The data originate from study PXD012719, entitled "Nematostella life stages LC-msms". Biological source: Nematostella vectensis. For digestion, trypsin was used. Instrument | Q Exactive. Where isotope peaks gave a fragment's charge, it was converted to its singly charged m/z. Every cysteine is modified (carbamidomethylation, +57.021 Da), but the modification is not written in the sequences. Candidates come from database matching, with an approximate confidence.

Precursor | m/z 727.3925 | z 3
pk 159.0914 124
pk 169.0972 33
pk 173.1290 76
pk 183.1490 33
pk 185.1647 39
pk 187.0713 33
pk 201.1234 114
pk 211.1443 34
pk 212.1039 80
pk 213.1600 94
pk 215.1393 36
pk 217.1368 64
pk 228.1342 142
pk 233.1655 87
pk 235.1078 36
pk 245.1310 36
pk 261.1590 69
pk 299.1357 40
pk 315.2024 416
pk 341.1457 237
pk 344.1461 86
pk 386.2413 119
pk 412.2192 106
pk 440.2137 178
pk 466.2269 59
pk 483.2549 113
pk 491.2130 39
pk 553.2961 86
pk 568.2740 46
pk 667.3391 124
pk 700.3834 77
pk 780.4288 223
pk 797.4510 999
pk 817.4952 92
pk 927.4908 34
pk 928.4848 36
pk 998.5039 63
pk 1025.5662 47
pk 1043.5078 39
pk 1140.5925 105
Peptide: VQPNEVLFLDDLPSNLAPAK (confidence 99%)
Modified residues: none | Bond coverage: 11 of 19 | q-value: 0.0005 | Neutral mass: 2179.156 Da | Order taken from the database: V1-Q2, N4-E5, D11-L12, P13-L16, P18-K20
Peak assignments:
797.4510  y8
315.2024  y3
341.1457  int PNE
780.4288  b7
440.2137  int PNEV
228.1342  b2
667.3391  b6
386.2413  y4
201.1234  y2-NH3
483.2549  int PSNLA
412.2192  int LPSN
1140.5925  y11
213.1600  int VL
233.1655  int LF-CO
344.1461  int LDD
553.2961  int PNEVL
212.1039  int PN
261.1590  int LF
1025.5662  y10
568.2740  b5
299.1357  int PSN
491.2130  int FLDD
185.1647  int VL-CO
928.4848  y17^2+
927.4908  b8
211.1443  int LP
169.0972  int AP
183.1490  int LP-CO